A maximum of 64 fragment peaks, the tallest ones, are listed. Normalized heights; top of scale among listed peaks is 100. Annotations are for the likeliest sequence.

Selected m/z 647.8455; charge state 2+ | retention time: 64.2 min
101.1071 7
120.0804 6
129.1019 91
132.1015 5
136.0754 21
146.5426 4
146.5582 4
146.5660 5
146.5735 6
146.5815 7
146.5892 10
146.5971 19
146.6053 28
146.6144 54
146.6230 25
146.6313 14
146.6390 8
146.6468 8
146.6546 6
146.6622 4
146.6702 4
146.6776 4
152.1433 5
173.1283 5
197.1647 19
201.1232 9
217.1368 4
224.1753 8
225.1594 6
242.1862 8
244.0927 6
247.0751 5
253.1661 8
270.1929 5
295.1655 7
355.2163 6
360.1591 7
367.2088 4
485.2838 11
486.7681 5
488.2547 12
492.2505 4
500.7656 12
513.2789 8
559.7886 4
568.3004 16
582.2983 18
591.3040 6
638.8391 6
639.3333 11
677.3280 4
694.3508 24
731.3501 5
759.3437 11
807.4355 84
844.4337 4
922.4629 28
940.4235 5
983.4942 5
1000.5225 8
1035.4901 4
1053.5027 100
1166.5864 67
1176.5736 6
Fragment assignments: 132.1015 is y1 +L; 295.1655 is y2 +Y; 694.3508 is y5 +RNE; 807.4355 is y6 +L; 922.4629 is y7 +D; 1053.5027 is y8 +M; 1166.5864 is y9 +L; 242.1862 is b2 +KL; 488.2547 is b4 +MD; 1000.5225 is b8; 500.7656 is b8++; 582.2983 is b9++ +Y; 677.3280 is y5-NH3; 1035.4901 is y8-H2O; 224.1753 is b2-H2O; 225.1594 is b2-NH3; 355.2163 is b3-H2O; 983.4942 is b8-NH3; 492.2505 is b8-NH3++; 101.1071 is a1; 638.8391 is parent-H2O++; 639.3333 is parent-NH3++; 244.0927 is internal NE; 247.0751 is internal MD; 270.1929 is internal LR; 360.1591 is internal LMD; 513.2789 is internal LRNE; 136.0754 is Y immonium
Interpretation: KLMDLRNEYL (almost certain, 99%)
Mods: none
Chemical formula: C57H95N15O17S
Share of listed intensity explained: 53%
Backbone bonds with an ion: 7 of 9
Protein: E3 ubiquitin-protein ligase RNF14 (RNF14, Q9UBS8)
Position in protein: 356-365
Precursor neutral mass: 1293.676 Da

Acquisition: The specimen is from Homo sapiens. Experimental condition: run type: fraction series; strain: SK-N-MC expressing HLA-A*02:01; material: cells; health: Ewing sarcoma; treatment: interferon gamma; dose: 100 IU/mL; time: 24 h; extract: HLA class I peptides (bb7.2 immunoprecipitation); fraction: 2. These are peptides measured without any protease digest. Acquisition details: instrument Orbitrap Fusion, fragmentation HCD.